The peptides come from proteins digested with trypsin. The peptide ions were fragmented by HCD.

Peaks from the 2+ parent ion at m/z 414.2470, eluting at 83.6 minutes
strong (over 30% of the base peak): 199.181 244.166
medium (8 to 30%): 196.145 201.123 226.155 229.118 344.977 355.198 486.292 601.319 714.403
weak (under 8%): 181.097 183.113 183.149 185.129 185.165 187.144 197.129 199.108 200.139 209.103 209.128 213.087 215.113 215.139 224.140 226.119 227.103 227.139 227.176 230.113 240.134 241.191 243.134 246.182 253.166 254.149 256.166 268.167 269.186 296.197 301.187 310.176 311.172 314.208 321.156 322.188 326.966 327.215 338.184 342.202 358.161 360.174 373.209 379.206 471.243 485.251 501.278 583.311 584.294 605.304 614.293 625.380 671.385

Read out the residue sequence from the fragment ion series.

The precursor's neutral mass is 826.479 Da, given m/z 414.2470 and charge 2+.

We read the y series from the C-terminus, starting from water plus a proton (19.018):
y2 244.166: +225.148 = possibly K + P
y3 373.209: +129.043 = E
y4 486.292: +113.083 = L/I
y5 601.319: +115.027 = D
y6 714.403: +113.084 = L/I
Final y -> MH+: 113.08 = L/I

The b series goes from the N-terminus, and its starting value is a proton (1.007):
b2 227.176: +226.169 = a gap consistent with L/I + L/I
b3 342.202: +115.026 = D

The steps fix LLDLE<gap 225.148>, where a mass stands for residues that they leave open. L stands for leucine or isoleucine, which have the same mass.

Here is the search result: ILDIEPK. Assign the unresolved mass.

- PK: calculated 225.148, observed 225.148
The whole peptide comes to 826.480 Da, against 826.479 measured.

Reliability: 99%
Explained peaks: y2 +PK at 244.166; y3 +E at 373.209; y4 +I at 486.292; y5 +D at 601.319; y6 +L at 714.403; b2 +IL at 227.176; b3 +D at 342.202; y2-H2O at 226.155; y2-NH3 at 227.139; y3-H2O at 355.198; y5-H2O at 583.311; y5-NH3 at 584.294; a2 at 199.181; a3 at 314.208; int EP-CO at 199.108; int LD-CO at 201.123; int IE-CO at 215.139; int EP at 227.103; int LD at 229.118; int IE at 243.134; int DIE at 358.161; int LDIE at 471.243